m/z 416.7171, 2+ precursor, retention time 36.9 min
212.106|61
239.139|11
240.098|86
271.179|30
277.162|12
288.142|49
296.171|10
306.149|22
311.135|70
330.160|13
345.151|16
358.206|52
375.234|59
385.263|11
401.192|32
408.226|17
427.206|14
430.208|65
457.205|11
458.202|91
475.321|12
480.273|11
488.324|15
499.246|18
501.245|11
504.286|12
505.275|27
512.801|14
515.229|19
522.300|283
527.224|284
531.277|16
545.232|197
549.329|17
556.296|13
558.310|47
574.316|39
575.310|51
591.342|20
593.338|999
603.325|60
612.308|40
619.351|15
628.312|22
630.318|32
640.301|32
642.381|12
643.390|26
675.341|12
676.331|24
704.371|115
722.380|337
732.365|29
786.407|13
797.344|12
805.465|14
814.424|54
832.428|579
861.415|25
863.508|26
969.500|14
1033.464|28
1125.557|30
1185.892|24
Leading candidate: QE[Dehydrated]AFSIR
Est. probability: 45%
Could also be: something else 55%
Explained peaks: a2 at 212.106, b2 at 240.098, y2-NH3 at 271.179, b3 at 311.135, y3-NH3 at 358.206, y3 at 375.234, a4 at 430.208, b4 at 458.202, y4-H2O at 504.286, y4-NH3 at 505.275, y4 at 522.300, b5-H2O at 527.224, b5 at 545.232, y5 at 593.338, b6-H2O at 640.301, y6 at 704.371, precursor at 832.428

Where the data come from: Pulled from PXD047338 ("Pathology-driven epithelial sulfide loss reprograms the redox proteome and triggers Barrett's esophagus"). Species of origin: Homo sapiens. Experimental condition: material: esophageal biopsy. The peptides result from digestion with trypsin. These spectra were measured on timsTOF Pro 2.